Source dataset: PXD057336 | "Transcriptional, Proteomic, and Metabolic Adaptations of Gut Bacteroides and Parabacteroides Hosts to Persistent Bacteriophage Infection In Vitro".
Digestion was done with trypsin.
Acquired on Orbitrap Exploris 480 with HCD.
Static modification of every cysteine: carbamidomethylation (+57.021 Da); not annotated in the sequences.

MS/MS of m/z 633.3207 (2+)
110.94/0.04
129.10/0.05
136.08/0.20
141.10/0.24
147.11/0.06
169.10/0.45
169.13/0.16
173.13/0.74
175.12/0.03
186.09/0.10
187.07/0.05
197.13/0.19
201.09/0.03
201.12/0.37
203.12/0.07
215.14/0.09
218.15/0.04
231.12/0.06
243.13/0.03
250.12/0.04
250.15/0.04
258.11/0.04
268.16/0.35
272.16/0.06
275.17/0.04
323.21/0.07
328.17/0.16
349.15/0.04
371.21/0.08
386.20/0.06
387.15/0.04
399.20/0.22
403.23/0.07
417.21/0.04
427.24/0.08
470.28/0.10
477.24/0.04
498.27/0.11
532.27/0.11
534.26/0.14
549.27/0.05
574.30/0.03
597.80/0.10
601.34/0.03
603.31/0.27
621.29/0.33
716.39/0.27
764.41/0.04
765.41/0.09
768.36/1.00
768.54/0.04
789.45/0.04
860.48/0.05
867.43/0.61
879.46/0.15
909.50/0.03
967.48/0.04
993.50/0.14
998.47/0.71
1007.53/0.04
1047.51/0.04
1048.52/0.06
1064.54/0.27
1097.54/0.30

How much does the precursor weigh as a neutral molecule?
1264.627 Da, obtained as 2 × (m/z − 1.00728).

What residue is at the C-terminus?
That is arginine (R).

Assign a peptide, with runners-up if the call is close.
APVMVFSGTNSR
Confidence: 99%

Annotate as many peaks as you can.
768.36 = y7+, 998.47 = y9+, 867.43 = y8+, 169.10 = b2+, 268.16 = b3+, 621.29 = y6+, 1097.54 = y10+, 141.10 = a2+, 399.20 = b4+, 197.13 = int PV, 169.13 = int PV-CO, 328.17 = int PVM, 534.26 = y5+, 498.27 = b5+, 597.80 = y11++, 470.28 = a5+, 371.21 = a4+, 427.24 = int PVMV, 203.12 = int VM-CO, 231.12 = int VM, 549.27 = y10++, 477.24 = y4+, 250.15 = b3-H2O+, 175.12 = y1+, 574.30 = int PVMVF

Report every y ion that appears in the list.
y1, y4, y5, y6, y7, y8, y9, y10 and y11.